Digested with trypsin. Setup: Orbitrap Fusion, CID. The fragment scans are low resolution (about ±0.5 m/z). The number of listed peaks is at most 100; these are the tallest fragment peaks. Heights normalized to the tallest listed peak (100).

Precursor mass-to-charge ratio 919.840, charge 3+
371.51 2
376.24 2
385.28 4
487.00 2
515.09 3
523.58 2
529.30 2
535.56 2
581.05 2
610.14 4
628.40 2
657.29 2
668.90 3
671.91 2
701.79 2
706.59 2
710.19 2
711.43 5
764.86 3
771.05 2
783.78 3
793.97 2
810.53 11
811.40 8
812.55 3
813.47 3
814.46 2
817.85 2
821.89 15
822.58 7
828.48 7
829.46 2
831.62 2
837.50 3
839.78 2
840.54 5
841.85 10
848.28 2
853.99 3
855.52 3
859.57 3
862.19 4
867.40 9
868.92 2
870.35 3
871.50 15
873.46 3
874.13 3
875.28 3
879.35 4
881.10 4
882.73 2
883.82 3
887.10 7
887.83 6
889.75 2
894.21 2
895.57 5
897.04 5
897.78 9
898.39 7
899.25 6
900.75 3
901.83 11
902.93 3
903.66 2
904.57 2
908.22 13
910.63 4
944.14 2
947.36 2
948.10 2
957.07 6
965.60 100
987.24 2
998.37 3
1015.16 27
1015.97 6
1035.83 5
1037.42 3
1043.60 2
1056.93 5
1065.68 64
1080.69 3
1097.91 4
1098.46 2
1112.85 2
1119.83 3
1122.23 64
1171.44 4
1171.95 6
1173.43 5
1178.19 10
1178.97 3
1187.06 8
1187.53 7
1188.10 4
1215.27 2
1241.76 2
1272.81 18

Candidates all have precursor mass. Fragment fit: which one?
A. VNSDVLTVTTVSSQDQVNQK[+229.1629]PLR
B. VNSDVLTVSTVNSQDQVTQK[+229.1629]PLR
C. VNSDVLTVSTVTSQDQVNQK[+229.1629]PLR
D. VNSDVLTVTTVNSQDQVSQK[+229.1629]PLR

B.

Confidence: firm
Fragment assignments:
- 965.60: y15^2+
- 1122.23: y18^2+
- 1065.68: y17^2+
- 1015.16: y16^2+
- 1272.81: y21^2+
- 821.89: y12^2+
- 871.50: y13^2+
- 810.53: b8-18
- 1178.19: b20-18^2+
- 828.48: b8
- 385.28: y3
- 829.46: b8 13C
- 628.40: b6